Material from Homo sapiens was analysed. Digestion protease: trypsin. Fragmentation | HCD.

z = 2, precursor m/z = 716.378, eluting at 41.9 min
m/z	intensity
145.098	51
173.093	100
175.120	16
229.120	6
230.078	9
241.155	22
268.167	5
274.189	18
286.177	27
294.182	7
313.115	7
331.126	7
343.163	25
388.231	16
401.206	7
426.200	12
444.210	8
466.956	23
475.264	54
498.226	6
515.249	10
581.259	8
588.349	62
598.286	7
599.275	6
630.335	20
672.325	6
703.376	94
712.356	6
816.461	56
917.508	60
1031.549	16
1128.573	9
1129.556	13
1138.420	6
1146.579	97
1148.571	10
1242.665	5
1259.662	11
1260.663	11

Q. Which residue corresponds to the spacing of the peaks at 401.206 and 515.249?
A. The separation is 114.043, consistent with asparagine (N) at residue mass 114.043.

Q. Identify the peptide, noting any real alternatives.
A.
1) TALN[Deamidated]NTLDLSNVR (confidence 0.99)

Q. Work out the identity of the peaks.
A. 175.120 (y1); 274.189 (y2); 388.231 (y3); 475.264 (y4); 588.349 (y5); 703.376 (y6); 816.461 (y7); 917.508 (y8); 1031.549 (y9); 1146.579 (y10); 1259.662 (y11); 630.335 (y11++); 173.093 (b2); 286.177 (b3); 401.206 (b4); 515.249 (b5); 1128.573 (y10-H2O); 1129.556 (y10-NH3); 268.167 (b3-H2O); 498.226 (b5-NH3); 598.286 (b6-H2O); 599.275 (b6-NH3); 712.356 (b7-NH3); 145.098 (a2); 229.120 (int. LN[Deamidated]); 230.078 (int. N[Deamidated]N); 313.115 (int. N[Deamidated]NT-H2O); 331.126 (int. N[Deamidated]NT); 343.163 (int. LN[Deamidated]N); 444.210 (int. LN[Deamidated]NT); 1260.663 (y11 M+1)

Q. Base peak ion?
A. mz=173.093; ion=b2; description=the first 2 residues (TA), charge 1+